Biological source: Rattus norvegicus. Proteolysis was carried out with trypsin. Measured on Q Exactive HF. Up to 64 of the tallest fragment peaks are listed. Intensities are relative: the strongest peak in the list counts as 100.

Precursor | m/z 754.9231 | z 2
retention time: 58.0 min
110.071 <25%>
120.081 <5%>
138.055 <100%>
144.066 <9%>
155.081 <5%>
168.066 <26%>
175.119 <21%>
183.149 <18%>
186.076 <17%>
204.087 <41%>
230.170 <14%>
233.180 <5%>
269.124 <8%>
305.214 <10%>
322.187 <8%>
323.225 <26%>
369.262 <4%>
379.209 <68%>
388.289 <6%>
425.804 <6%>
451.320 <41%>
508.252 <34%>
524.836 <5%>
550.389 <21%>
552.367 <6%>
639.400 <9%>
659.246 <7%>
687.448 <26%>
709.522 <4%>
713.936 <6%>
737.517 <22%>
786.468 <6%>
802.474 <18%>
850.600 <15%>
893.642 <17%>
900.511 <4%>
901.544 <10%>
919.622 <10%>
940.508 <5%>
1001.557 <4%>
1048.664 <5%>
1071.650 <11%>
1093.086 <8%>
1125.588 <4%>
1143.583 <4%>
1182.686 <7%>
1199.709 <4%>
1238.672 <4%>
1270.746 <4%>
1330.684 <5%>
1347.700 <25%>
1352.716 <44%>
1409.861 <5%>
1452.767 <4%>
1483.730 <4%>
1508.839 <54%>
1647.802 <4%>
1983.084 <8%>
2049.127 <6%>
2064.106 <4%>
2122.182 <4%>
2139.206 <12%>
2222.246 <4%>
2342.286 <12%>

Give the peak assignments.
120.081 = F immonium, 175.119 = y1, 305.214 = cleaved tag, 322.187 = y2, 379.209 = y3, 508.252 = y4, 659.246 = y5, 709.522 = a1, 737.517 = b1, 850.600 = b2, 1508.839 = precursor

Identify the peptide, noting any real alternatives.
1) [+304.2071]-K[+304.2071]IC[+47.9847]EGFR, 90%